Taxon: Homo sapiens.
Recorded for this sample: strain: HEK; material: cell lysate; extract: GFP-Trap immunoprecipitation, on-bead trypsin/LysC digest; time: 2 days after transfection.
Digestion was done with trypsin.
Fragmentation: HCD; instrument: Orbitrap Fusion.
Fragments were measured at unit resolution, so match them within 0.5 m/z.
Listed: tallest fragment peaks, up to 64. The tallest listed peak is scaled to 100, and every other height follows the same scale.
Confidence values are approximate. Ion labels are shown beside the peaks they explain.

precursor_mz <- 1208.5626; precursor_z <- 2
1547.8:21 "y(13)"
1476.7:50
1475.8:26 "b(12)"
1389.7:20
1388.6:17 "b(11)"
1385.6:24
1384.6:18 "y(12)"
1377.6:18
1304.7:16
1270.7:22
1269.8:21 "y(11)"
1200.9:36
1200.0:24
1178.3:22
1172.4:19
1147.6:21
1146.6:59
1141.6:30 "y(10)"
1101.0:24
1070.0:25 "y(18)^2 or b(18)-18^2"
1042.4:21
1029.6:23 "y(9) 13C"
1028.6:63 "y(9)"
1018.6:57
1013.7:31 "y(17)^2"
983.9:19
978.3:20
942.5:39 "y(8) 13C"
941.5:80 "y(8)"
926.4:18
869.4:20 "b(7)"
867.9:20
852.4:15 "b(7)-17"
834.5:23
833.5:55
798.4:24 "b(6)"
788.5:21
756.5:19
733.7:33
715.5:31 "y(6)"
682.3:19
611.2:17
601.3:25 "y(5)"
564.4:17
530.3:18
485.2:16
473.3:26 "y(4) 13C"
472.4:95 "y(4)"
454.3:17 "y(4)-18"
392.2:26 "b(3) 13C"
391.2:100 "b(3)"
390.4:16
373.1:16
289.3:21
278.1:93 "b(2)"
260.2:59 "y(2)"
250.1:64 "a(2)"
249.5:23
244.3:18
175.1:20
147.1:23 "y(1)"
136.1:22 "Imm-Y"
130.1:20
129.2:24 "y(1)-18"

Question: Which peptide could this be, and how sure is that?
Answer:
#1 NYIYEDAYDKLSPENEPDLK (confidence 0.99)

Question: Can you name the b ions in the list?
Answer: b2, b3, b6, b7, b11 and b12.